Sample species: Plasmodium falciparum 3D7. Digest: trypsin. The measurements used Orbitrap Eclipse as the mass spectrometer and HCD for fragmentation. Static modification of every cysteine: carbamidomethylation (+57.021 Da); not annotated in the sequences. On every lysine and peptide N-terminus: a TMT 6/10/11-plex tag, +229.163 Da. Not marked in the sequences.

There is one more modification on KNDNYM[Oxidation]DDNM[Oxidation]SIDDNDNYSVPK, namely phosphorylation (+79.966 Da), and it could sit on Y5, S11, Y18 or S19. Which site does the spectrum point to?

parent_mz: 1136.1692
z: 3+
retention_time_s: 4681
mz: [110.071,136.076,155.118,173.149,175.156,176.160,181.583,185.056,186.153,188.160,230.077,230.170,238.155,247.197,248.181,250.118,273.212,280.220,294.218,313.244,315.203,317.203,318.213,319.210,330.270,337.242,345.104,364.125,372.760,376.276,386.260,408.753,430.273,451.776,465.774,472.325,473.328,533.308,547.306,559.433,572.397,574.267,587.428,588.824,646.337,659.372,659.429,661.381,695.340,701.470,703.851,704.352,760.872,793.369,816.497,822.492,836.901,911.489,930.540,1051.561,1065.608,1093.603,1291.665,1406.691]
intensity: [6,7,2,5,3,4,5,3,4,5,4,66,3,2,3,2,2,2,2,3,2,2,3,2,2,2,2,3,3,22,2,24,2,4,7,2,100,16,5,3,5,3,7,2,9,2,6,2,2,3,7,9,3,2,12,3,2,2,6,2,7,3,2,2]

Localization to S11 is in line with b5++ at 547.306 and b5 at 1093.603; localization to Y5 is not. Putting the modification on S11 matches y5 at 822.492 and y7 at 1051.561; putting it on Y18 does not. The ions y4 at 659.429, y5 at 822.492 and y7 at 1051.561 fit S11 and not S19. Site = S11; peptide = KNDNYM[Oxidation]DDNM[Oxidation]S[Phospho]IDDNDNYSVPK.

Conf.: 99%
Peak annotations: {"y2": 473.33, "cleaved tag": 230.17, "b3++": 408.75, "y1": 376.28, "b3": 816.50, "Imm-Y": 136.08, "b1": 587.43, "b4++": 465.77, "a5": 1065.61, "b4": 930.54, "y4": 659.43, "b5++": 547.31, "y3": 572.40, "int. ND": 230.08, "b5": 1093.60, "y5": 822.49, "b2": 701.47, "a1": 559.43, "b1++": 294.22, "b8-CH4SO": 1406.69, "int. DDN": 345.10, "b7-CH4SO": 1291.67, "y7": 1051.56}